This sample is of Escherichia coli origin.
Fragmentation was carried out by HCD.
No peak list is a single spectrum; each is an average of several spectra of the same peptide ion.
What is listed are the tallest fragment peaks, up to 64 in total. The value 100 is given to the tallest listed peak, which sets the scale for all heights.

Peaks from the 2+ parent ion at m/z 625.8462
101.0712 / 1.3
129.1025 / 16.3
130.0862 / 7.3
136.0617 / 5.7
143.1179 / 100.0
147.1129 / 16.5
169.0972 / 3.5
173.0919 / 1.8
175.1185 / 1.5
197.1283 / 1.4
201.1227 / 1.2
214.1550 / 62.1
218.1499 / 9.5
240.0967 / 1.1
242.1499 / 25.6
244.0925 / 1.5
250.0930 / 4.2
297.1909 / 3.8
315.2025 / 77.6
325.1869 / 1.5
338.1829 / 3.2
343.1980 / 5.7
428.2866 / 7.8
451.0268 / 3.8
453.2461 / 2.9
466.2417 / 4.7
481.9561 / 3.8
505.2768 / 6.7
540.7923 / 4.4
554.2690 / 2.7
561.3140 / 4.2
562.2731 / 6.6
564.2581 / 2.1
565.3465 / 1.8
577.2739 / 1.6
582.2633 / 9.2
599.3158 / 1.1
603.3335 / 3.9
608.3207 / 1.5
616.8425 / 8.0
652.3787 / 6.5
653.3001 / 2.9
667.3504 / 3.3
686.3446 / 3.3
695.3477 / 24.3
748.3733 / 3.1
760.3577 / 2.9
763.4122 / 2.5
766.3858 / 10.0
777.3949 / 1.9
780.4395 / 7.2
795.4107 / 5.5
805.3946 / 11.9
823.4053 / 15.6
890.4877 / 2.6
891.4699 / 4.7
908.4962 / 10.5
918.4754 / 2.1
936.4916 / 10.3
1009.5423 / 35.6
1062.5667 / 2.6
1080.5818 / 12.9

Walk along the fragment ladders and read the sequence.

The precursor ion (m/z 625.8462, charge 2+) has a neutral mass of 1249.678 Da.

y-ion series, C-terminus onward, starting at 19.018 (water plus a proton):
y1 147.1129: +128.0951 = K
y2 218.1499: +71.0370 = A
y3 315.2025: +97.0526 = P
y4 428.2866: +113.0841 = L/I
y5 565.3465: +137.0599 = H
y6 652.3787: +87.0322 = S
y7 780.4395: +128.0608 = Q
y8 908.4962: +128.0567 = Q
y9 1009.5423: +101.0461 = T
y10 1080.5818: +71.0395 = A
The gap from the last y ion to the whole peptide (MH+) is 170.10, which corresponds to maybe A + V, or G + L/I; order not shown

b series, read from the N-terminus, beginning at a proton (1.007):
b2 242.1499: +241.1426 = maybe L/I + Q; order not shown
b3 343.1980: +101.0481 = T
b5 599.3158: +256.1178 = perhaps Q + Q
b6 686.3446: +87.0288 = S
b7 823.4053: +137.0607 = H
b8 936.4916: +113.0863 = L/I
How far from the last b ion to MH+ minus water? 296.18 = an unresolved gap

These singly charged ions give only part of the sequence: [gap 170.10]ATQQSHLPAK. L stands for leucine or isoleucine, which have the same mass.

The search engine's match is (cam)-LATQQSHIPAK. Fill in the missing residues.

- (cam)-L: calculated 170.106, observed 170.10
Its calculated mass is 1249.678 Da, and the precursor gives 1249.678.

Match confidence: near certain, 99%
Peaks accounted for: [(147.1129, "y1"), (218.1499, "y2"), (315.2025, "y3"), (428.2866, "y4"), (565.3465, "y5"), (652.3787, "y6"), (780.4395, "y7"), (908.4962, "y8"), (1009.5423, "y9"), (505.2768, "y9++"), (1080.5818, "y10"), (540.7923, "y10++"), (242.1499, "b2"), (343.1980, "b3"), (599.3158, "b5"), (686.3446, "b6"), (823.4053, "b7"), (936.4916, "b8"), (129.1025, "y1-H2O"), (130.0862, "y1-NH3"), (201.1227, "y2-NH3"), (297.1909, "y3-H2O"), (763.4122, "y7-NH3"), (890.4877, "y8-H2O"), (891.4699, "y8-NH3"), (1062.5667, "y10-H2O"), (325.1869, "b3-H2O"), (453.2461, "b4-H2O"), (805.3946, "b7-H2O"), (918.4754, "b8-H2O"), (143.1179, "a1"), (214.1550, "a2"), (795.4107, "a7"), (616.8425, "precursor-H2O++"), (169.0972, "internal-PA"), (173.0919, "internal-AT"), (338.1829, "internal-SHI"), (466.2417, "internal-QSHI"), (101.0712, "Imm-Q")]